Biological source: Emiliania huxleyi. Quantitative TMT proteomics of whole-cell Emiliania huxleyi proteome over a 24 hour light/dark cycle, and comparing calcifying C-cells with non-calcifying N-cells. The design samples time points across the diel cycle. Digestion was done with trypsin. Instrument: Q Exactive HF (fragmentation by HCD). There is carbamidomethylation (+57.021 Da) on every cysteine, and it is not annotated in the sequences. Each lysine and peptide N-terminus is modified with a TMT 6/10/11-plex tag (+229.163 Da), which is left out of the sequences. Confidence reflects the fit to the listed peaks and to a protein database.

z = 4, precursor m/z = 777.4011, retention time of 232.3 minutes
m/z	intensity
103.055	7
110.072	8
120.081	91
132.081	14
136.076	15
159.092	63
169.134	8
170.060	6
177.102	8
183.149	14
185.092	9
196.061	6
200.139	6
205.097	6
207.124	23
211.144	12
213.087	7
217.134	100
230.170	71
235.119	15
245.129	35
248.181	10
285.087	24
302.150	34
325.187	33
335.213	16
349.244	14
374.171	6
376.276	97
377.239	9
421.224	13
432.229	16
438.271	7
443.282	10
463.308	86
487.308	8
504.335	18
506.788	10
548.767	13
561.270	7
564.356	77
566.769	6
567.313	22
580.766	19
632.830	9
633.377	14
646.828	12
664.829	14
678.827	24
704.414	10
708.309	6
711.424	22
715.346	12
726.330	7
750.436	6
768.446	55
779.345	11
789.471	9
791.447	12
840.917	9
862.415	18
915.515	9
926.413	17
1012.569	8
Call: SDEM(ox)AFPHPVPLNLWDPFGFTSK (99%)
PTMs: oxidation on M4
Formula: C140[13C]8H214N30[15N]2O39S
Theoretical neutral mass: 3105.5676 Da
Backbone bonds with an ion: 15 of 22
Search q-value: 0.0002
Protein: Light harvesting protein (Lhcf21_1, R1CGG7)
Observed mass: 3105.575 Da
Order taken from the database: S1-D2, P7-H8, P9-V10, P11-N13, L14-D16
Interpreted peaks:
376.276  y1
463.308  y2
564.356  y3
711.424  y4
768.446  y5
915.515  y6
1012.569  y7
506.788  y7^2+
432.229  b2
561.270  b3
708.309  b4
779.345  b5
926.413  b6
580.766  b8^2+
678.827  b10^2+
840.917  b13^2+
750.436  y5-H2O
715.346  b5-CH4SO
862.415  b6-CH4SO
177.102  internal FG-CO
183.149  internal PL-CO
185.092  internal DP-CO
205.097  internal FG
207.124  internal PH-CO
211.144  internal PL
213.087  internal DP
217.134  internal FP-CO
235.119  internal PH
245.129  internal FP
302.150  internal PFG
325.187  internal PLN
438.271  internal PLNL
110.072  imm H
120.081  imm F
159.092  imm W
230.170  tag ion